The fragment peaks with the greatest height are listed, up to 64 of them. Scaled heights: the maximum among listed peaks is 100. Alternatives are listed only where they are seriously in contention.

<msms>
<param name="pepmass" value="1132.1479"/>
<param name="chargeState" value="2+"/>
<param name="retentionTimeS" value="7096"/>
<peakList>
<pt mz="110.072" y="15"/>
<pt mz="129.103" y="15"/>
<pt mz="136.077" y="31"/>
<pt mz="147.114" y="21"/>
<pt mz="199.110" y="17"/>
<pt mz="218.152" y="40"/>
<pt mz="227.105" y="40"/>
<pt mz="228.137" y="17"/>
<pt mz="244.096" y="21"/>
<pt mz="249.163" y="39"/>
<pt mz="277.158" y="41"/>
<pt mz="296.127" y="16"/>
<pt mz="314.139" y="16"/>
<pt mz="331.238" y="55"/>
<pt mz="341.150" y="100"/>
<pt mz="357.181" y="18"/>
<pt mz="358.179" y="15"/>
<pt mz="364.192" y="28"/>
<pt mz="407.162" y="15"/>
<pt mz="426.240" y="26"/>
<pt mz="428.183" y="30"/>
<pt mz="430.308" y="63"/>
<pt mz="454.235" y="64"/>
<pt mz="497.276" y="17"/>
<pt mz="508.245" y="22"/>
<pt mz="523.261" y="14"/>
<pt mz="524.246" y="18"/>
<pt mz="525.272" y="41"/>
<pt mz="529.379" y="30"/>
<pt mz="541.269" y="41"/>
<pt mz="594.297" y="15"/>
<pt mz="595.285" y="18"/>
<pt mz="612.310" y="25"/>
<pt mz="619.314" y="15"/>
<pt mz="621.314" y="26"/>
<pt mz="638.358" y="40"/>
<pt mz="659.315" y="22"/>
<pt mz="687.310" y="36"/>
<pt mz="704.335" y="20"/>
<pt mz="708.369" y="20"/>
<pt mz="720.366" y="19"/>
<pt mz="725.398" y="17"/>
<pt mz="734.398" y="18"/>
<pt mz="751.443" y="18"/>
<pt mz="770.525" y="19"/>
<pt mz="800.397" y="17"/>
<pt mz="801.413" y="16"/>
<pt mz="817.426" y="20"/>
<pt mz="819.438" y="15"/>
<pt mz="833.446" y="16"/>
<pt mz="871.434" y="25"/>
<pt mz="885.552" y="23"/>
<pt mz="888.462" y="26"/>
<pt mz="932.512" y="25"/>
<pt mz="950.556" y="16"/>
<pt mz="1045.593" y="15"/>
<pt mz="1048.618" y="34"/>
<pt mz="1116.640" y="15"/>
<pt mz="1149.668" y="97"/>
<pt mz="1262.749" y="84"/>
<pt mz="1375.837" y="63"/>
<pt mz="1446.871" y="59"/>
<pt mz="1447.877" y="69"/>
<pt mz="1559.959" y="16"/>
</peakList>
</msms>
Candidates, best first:
#1 IYSPENLALLTYDQLVVLAK, probability 99%
Mods: none
Formula: C106H171N23O31
Error: +13.3 ppm
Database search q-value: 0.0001
Stretches of unproven order: I1-Y2, P4-N6, Q14-L15
Peak assignments: 129.10 = y(1)-18; 136.08 = imm Y; 147.11 = y(1); 199.11 = internal PE-28; 218.15 = y(2); 227.11 = internal PE; 228.14 = internal NL; 244.10 = internal EN; 249.16 = a(2); 277.16 = b(2); 296.13 = internal SPE-18; 314.14 = internal SPE; 331.24 = y(3); 341.15 = internal PEN; 357.18 = internal ENL; 364.19 = b(3); 407.16 = internal YDQ; 428.18 = internal SPEN; 430.31 = y(4); 454.24 = internal PENL; 525.27 = internal PENLA; 529.38 = y(5); 638.36 = internal PENLAL; 687.31 = b(6)-17; 704.34 = b(6); 770.53 = y(7); 800.40 = b(7)-17; 817.43 = b(7); 871.43 = b(8)-17; 885.55 = y(8); 888.46 = b(8); 950.56 = y(17)^2; 1048.62 = y(9); 1149.67 = y(10); 1262.75 = y(11); 1375.84 = y(12); 1446.87 = y(13); 1447.88 = y(13)+i; 1559.96 = y(14)

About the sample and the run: Digestion protease: trypsin. The peptide ions were fragmented by HCD; the mass spectrometer was Orbitrap Fusion.